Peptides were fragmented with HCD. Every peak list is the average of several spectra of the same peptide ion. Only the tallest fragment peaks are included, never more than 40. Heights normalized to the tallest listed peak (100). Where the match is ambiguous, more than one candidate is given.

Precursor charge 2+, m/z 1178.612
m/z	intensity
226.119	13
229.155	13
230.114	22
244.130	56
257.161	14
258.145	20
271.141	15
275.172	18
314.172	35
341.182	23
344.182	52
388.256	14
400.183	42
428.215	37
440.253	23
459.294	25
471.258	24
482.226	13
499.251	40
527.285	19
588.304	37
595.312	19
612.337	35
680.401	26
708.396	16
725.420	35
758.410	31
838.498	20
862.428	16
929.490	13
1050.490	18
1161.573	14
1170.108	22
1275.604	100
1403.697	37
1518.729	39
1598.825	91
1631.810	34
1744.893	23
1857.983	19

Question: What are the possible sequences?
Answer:
#1 DINGVLLLDKPQGMSSNDALQK 0.99

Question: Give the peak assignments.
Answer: 275.17 = y2; 388.26 = y3; 459.29 = y4; 862.43 = y8; 1050.49 = y10; 1275.60 = y12; 1403.70 = y13; 1518.73 = y14; 1631.81 = y15; 1744.89 = y16; 1857.98 = y17; 929.49 = y17++; 400.18 = b4; 499.25 = b5; 612.34 = b6; 725.42 = b7; 838.50 = b8; 257.16 = y2-H2O; 258.15 = y2-NH3; 482.23 = b5-NH3; 595.31 = b6-NH3; 708.40 = b7-NH3; 471.26 = a5; 1170.11 = parent-NH3++; 226.12 = int. PQ; 244.13 = int. DK; 271.14 = int. NGV; 341.18 = int. DKP; 428.22 = int. DALQ